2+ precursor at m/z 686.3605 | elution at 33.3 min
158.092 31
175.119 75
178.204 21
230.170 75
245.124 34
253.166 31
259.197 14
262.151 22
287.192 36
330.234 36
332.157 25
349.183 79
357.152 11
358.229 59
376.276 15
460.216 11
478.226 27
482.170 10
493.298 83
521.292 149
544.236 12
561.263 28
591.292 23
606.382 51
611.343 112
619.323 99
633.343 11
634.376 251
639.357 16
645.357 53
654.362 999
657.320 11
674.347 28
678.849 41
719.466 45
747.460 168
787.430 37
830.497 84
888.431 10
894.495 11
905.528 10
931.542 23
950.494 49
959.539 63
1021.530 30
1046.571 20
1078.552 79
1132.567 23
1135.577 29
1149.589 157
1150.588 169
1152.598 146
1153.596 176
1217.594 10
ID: (tmt)-GAYLLM(ox)ESSR (almost certain)
Elemental formula: C56[13C]4H99N14[15N]O19S
Monoisotopic mass: 1370.7067 Da
Intensity explained: 67%
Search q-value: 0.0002
Source protein: Monoglyceride lipase (Mgll, O35678)
Neutral mass: 1370.706 Da
Interpreted peaks:
ion	m/z
y1	175.119
y2	262.151
y3	349.183
y4	478.226
b1	287.192
b2	358.229
b3	521.292
b4	634.376
b5	747.460
b6	894.495
y1-NH3	158.092
y2-NH3	245.124
y3-NH3	332.157
y4-H2O	460.216
y5-CH4SO	561.263
y6-CH4SO	674.347
y7-CH4SO	787.430
y8-CH4SO	950.494
y9-CH4SO	1021.530
b6-CH4SO	830.497
b7-CH4SO	959.539
b8-CH4SO	1046.571
a1	259.197
a2	330.234
a3	493.298
a4	606.382
a5	719.466
p-CH4SO++	654.362
cleaved tag	230.170

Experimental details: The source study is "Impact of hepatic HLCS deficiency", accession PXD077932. The sample was prepared from Mus musculus. Experimental condition: run type: fraction series; material: liver; genotype: Hlcs floxed; time: 24 h fasted; tmt mix: eGFP-injected control and iCre-injected Hlcs liver knockout; fraction: 2. Cleavage enzyme: trypsin. Setup: Orbitrap Fusion Lumos, HCD.